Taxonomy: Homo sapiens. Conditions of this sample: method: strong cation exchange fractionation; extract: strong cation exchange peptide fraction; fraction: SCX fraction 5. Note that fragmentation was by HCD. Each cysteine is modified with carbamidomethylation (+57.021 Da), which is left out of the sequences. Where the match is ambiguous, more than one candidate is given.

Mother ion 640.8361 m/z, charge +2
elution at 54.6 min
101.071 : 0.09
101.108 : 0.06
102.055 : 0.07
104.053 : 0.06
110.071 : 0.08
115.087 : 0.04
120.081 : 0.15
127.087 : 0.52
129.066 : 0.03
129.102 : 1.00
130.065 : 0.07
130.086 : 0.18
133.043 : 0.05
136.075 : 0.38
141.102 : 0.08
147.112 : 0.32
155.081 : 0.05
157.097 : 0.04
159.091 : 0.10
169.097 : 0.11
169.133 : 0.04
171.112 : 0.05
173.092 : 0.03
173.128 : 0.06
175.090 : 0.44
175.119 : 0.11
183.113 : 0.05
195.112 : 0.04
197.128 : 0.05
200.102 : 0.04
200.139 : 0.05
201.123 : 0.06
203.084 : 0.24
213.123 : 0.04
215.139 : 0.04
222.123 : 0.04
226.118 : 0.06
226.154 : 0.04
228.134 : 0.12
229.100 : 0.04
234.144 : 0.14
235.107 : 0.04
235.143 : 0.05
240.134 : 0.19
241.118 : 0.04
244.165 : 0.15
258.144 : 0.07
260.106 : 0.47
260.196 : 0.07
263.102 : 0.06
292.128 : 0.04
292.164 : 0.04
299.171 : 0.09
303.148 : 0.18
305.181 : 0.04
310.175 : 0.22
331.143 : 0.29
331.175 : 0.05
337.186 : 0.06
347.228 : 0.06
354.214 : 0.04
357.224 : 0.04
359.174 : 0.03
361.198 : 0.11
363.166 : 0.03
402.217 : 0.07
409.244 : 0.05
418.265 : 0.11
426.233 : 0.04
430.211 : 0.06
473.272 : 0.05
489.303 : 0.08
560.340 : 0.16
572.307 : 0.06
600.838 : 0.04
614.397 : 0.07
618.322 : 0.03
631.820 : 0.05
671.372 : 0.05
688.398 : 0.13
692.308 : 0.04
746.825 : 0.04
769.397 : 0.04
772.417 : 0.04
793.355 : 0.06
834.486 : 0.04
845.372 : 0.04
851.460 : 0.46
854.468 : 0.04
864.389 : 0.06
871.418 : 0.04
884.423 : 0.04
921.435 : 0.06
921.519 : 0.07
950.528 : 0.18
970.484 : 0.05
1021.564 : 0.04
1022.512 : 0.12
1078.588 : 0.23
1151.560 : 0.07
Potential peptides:
* AMGAVYQAAALSK (confidence 0.99)
PTMs: none
Bonds covered: 11 of 12
Taxon: Homo sapiens
Neutral mass: 1279.658 Da
Order taken from the database: A1-M2
Peak identities: 147.112 y1, 234.144 y2, 347.228 y3, 418.265 y4, 489.303 y5, 560.340 y6, 688.398 y7, 851.460 y8, 426.233 y8++, 950.528 y9, 1021.564 y10, 1078.588 y11, 203.084 b2, 260.106 b3, 331.143 b4, 430.211 b5, 129.102 y1-H2O, 130.086 y1-NH3, 671.372 y7-NH3, 175.090 a2, 303.148 a4, 402.217 a5, 228.134 int. GAV, 359.174 int. MGAV, 363.166 int. YQA, 101.071 imm(Q), 101.108 imm(K), 104.053 imm(M), 136.075 imm(Y)